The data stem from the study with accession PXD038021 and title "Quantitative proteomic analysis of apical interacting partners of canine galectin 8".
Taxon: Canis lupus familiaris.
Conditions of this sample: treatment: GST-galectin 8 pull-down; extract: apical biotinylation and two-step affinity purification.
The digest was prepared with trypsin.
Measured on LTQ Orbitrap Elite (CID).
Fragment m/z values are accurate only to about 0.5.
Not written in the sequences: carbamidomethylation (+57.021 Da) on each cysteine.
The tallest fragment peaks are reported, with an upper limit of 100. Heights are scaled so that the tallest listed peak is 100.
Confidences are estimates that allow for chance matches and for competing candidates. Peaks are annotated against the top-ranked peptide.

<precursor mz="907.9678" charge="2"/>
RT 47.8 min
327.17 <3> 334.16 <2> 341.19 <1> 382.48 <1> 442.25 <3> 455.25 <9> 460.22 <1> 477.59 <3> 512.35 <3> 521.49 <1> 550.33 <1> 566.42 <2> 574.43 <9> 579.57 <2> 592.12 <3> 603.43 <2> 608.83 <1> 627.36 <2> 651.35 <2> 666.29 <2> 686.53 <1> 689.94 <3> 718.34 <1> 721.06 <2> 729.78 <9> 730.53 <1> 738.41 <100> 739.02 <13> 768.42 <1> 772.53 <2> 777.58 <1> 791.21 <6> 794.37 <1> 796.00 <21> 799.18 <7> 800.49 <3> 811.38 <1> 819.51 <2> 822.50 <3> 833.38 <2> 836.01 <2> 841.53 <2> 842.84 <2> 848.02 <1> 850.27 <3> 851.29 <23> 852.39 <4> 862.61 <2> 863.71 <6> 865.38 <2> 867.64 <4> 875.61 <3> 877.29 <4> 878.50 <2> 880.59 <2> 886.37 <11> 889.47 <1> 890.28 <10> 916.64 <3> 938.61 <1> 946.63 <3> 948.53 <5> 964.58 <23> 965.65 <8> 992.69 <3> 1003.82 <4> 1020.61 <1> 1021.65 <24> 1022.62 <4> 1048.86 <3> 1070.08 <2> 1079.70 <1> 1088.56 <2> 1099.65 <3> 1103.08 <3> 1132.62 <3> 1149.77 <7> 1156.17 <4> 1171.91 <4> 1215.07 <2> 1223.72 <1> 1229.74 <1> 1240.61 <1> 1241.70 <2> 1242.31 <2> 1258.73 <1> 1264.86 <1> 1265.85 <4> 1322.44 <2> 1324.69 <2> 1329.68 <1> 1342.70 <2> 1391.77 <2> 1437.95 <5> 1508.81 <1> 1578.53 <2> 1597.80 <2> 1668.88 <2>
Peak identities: 574.43 is y6, 867.64 is y9 +PPV, 964.58 is y10 +P, 1021.65 is y11 +G, 1149.77 is y12 +Q, 689.94 is y15^2 +GGD, 738.41 is y16^2 +P, 796.00 is y17^2 +D, 666.29 is b7, 851.29 is b9 +QG, 948.53 is b10 +P, 1241.70 is b13 +PPV, 1668.88 is b18, 455.25 is y5-H2O, 946.63 is y10-H2O, 1132.62 is y12-NH3, 852.39 is b9 13C, 965.65 is y10 13C, 1022.62 is y11 13C
Best hit: (pyro)-QLDPGGDQGPPPVTLAAAK - secure, 99%
Mods: cyclisation to pyroglutamate on the N-terminus
Elemental formula: C80H127N21O27
Precursor mass error: +0.0 ppm
Share of listed intensity explained: 55%
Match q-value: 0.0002
Residues the ladder does not order: Q1-L2, G5-D7, P11-V13, T14-A18